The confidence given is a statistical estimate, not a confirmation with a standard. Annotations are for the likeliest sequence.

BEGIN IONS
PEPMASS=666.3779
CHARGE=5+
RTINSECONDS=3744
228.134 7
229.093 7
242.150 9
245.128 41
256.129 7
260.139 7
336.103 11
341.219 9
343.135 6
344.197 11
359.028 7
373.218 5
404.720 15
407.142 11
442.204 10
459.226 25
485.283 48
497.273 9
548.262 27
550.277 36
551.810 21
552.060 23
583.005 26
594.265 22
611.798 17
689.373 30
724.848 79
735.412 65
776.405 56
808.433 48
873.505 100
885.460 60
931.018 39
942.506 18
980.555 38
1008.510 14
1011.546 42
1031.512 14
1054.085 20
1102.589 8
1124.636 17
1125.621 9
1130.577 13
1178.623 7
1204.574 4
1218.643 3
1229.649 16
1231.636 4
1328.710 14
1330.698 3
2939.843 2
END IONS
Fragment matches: y(3) = 373.218, y(16)^2 = 873.505, y(17)^2 = 931.018, y(18)^2 = 980.555, y(19)^2 = 1054.085, y(20)^3 = 735.412, b(3) = 341.219, b(10) = 1011.546, b(11) = 1124.636, b(10)-H2O^2 = 497.273, int(PSA) = 256.129, int(PFV) = 344.197, int(PFVD) = 459.226
Top hit: LVQKGTEPSALPFVDPNARPLAPEVSIKTPR
Posterior probability: 0.90
Also possible: none
PTMs: none | Chemical formula: C150H247N41O44 | Mass error: +5.4 ppm | Backbone bonds with an ion: 8 of 30 | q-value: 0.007 | Taxon: Mus musculus

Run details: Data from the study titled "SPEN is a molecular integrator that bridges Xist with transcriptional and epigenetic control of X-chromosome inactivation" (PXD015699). Sample species: Mus musculus. Sample conditions: material: nuclear extract; extract: GFP-trap immunoprecipitate. Peptides were generated by digestion with trypsin. The fragmentation method was HCD, and the measurements were made on Q Exactive HF-X.